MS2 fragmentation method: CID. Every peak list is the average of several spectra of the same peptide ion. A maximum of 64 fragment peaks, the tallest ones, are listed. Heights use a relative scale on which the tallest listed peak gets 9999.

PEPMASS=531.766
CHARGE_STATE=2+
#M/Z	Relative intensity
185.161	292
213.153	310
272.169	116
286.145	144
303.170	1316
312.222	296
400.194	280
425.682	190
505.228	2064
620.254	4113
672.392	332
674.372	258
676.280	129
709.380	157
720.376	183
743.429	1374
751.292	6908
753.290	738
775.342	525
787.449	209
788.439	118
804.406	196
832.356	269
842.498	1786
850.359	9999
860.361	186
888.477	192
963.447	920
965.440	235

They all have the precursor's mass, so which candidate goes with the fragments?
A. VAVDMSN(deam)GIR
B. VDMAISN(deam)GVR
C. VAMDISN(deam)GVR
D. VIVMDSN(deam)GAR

Best fit: D

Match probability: 99%
Fragment ions: 850.359 y8 | 751.292 y7 | 620.254 y6 | 505.228 y5 | 303.170 y3 | 963.447 y9 | 213.153 b2 | 312.222 b3 | 185.161 a2 | 400.194 y4-H2O | 832.356 y8-H2O | 425.682 y8^2+ | 286.145 y3-NH3